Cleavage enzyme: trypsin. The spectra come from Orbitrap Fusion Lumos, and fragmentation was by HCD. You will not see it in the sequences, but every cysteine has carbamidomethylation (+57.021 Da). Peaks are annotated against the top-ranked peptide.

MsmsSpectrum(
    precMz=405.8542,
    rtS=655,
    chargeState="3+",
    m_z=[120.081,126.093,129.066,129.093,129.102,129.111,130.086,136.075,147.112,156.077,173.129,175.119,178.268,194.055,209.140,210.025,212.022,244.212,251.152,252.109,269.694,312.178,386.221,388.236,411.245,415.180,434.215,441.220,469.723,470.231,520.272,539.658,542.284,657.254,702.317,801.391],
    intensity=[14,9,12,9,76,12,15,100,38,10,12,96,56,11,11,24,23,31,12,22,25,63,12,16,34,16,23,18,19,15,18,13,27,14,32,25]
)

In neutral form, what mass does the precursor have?
1214.541 Da, found by subtracting 1.00728 from the m/z and multiplying the difference by 3.

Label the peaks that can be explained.
y1	175.119
y2	312.178
y3	411.245
y4	542.284
y5	702.317
y6	801.391
y7++	469.723
b3	415.180
b5-NH3	657.254
int. NH	252.109
Y immonium	136.075

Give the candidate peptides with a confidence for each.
{"YNHVCMVHR": "very high"}

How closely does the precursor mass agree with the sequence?
Taking 405.8552 as the calculated m/z, the error equals -2.4 ppm.